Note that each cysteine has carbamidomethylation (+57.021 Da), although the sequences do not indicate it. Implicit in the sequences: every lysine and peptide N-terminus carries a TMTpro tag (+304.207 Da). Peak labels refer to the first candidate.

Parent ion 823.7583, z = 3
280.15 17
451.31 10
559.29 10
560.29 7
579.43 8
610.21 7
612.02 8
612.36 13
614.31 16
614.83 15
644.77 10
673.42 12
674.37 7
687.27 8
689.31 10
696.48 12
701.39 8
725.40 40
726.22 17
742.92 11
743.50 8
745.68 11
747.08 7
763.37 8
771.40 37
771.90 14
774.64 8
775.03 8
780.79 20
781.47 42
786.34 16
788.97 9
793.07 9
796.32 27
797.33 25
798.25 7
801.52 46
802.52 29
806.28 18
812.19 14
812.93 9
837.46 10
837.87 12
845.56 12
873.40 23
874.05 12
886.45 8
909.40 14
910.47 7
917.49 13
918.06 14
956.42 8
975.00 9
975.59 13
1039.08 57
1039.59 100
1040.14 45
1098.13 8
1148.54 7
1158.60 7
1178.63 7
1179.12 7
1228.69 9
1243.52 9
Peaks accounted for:
- 801.52: b5
- 725.40: y6
- 802.52: b5 iso1
- 796.32: y7
- 873.40: b14²⁺
- 780.79: b12²⁺
- 726.22: y6 iso1
- 786.34: y14²⁺
- 771.90: b12-H2O²⁺
- 909.40: y8
- 837.87: b13²⁺
- 673.42: b4
- 745.68: b11²⁺
- 610.21: y5
- 1148.54: b19²⁺
- 910.47: y8 iso1
Possible identities:
- IIAAQPDDVFDALADYNGTR 90%
Mods: only the fixed ones
Calculated monoisotopic mass: 2468.2508 Da
Precursor mass error: +0.9 ppm
Bonds covered: 9 of 19
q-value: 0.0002
From protein: KanY protein (KY5_6795, A0A291QK33)
Location: 11-30
Protein's organism: Streptomyces formicae

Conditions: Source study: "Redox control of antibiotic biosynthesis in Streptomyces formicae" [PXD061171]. The sample was obtained from Streptomyces formicae. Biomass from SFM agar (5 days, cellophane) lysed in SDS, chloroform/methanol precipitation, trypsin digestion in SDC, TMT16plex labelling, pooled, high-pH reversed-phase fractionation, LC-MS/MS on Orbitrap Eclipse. The peptides result from digestion with trypsin. Acquired on Orbitrap Eclipse with CID. MS2 resolution: low (0.5 m/z tolerance).